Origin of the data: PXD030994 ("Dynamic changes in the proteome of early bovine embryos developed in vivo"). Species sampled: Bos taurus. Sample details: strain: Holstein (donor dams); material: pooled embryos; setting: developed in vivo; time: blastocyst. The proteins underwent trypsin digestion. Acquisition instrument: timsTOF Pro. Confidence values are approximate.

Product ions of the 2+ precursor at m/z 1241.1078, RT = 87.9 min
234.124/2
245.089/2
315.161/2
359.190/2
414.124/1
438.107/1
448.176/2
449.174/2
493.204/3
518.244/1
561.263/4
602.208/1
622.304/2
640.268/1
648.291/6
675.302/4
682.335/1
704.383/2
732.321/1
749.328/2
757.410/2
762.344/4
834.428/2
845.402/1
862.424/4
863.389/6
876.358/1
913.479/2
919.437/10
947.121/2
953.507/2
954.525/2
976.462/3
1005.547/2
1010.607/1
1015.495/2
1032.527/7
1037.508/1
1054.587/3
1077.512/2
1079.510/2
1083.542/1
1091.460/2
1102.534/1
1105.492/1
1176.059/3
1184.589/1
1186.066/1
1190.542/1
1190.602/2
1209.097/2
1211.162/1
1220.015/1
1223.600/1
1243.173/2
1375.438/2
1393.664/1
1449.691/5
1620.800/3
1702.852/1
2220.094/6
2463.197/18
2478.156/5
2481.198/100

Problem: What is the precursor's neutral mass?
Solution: 2480.201 Da, found by subtracting 1.00728 from the m/z and multiplying the difference by 2.

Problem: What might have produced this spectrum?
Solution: NFGEISTLGISGDITLTSASHTM(ox)I - 0.99

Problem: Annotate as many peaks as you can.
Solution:
- 2481.198: prec
- 919.437: b9
- 1032.527: b10
- 2220.094: y22
- 648.291: b6
- 863.389: y8
- 1449.691: y14
- 862.424: b8
- 762.344: y7
- 675.302: y6
- 561.263: b5
- 976.462: y9
- 1077.512: y10
- 1015.495: b10-NH3
- 1209.097: prec-CH4SO++
- 834.428: a8
- 245.089: b2-NH3
- 234.124: a2
- 359.190: int STLG
- 315.161: int GISG
- 1190.602: y11
- 448.176: b4
- 749.328: b7
- 732.321: b7-NH3
- 845.402: b8-NH3
- 1702.852: b17-NH3
- 1102.534: b11-NH3